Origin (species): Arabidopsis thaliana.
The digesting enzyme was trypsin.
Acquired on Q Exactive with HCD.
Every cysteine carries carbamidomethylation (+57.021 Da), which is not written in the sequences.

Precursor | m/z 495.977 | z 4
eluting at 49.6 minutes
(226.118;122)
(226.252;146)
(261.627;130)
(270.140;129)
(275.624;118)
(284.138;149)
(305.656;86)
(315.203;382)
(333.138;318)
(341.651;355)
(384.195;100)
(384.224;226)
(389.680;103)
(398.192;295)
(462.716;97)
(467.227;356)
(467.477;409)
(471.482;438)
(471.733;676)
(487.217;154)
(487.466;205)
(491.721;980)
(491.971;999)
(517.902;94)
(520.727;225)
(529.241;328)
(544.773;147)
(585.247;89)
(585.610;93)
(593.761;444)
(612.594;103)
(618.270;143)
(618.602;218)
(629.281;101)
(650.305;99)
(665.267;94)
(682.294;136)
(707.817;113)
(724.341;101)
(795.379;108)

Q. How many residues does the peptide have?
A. It contains 16 residues.

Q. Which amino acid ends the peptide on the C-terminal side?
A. Lysine, written K.

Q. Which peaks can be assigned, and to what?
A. y(3) +PAK (315.203); y(6) +NKS(ph) (724.341); y(8)²⁺ +EA (462.716); y(11)²⁺ +LFD (650.305); y(12)²⁺ +D (707.817); y(13)³⁺ +H (517.902); y(15)³⁺ +WD (618.270); b(4)²⁺ (284.138); b(5) +D (682.294); b(5)²⁺ (341.651); b(6) +L (795.379); b(6)²⁺ (398.192); b(7)²⁺ +F (471.733); b(8)²⁺ +D (529.241); b(9)²⁺ +E (593.761); b(10)²⁺ +A (629.281); y(4)-H3PO4 (384.224); y(10)-H3PO4²⁺ (544.773); b(4)-NH3²⁺ (275.624); b(5)-NH3 (665.267); b(5)-NH3²⁺ (333.138); b(6)-NH3²⁺ (389.680); b(8)-NH3²⁺ (520.727); b(9)-NH3²⁺ (585.247); precursor-H3PO4⁴⁺ (471.482); precursor-NH3⁴⁺ (491.721); precursor-NH3⁴⁺+i (491.971); y(15)³⁺+i (618.602)

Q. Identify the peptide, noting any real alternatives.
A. KWDHDLFDEANKS(ph)PAK (prob. 99%)